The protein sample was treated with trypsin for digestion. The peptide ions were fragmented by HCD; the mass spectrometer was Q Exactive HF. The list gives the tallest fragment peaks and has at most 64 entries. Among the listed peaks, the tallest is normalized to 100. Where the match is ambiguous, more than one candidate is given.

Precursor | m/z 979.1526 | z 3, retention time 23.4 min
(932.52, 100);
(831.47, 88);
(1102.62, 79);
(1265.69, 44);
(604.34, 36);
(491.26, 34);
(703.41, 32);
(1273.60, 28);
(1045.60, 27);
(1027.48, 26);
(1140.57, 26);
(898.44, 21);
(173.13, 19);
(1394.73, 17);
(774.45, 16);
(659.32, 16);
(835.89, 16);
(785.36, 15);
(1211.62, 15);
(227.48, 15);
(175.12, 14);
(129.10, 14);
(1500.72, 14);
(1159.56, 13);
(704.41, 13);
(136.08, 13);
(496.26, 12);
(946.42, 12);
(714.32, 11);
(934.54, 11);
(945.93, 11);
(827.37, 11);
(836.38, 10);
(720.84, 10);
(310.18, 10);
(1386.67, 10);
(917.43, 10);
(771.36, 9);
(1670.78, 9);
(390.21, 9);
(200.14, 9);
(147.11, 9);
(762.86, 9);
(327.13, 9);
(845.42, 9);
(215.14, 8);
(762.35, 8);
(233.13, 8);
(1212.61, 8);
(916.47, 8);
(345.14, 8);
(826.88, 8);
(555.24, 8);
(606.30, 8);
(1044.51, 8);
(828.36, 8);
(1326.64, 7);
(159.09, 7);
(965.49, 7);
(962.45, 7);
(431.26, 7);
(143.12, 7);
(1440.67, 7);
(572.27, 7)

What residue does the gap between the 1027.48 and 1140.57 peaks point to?
The match is leucine or isoleucine (L/I): gap 113.09, residue mass 113.08.

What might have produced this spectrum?
AKDFDHAIEIANDTEYGLTGAVITTNR
Conf.: 99%
Other contenders: n/a

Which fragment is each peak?
136.08 = imm. Y; 175.12 = y1; 200.14 = b2; 215.14 = internal LT; 390.21 = y3; 491.26 = y4; 604.34 = y5; 606.30 = b11^2+; 703.41 = y6; 714.32 = b6; 720.84 = b13^2+; 762.35 = b14-H2O^2+; 762.86 = b14-NH3^2+; 771.36 = b14^2+; 774.45 = y7; 785.36 = b7; 826.88 = b15-H2O^2+; 827.37 = b15-NH3^2+; 831.47 = y8; 835.89 = b15^2+; 898.44 = b8; 917.43 = b16^2+; 932.52 = y9; 945.93 = b17^2+; 1027.48 = b9; 1045.60 = y10; 1102.62 = y11; 1140.57 = b10; 1211.62 = b11; 1265.69 = y12; 1394.73 = y13; 1440.67 = b13; 1670.78 = b15

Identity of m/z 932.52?
The identity of the m/z 932.52 peak is y9: the last 9 residues (TGAVITTNR), charge 1+.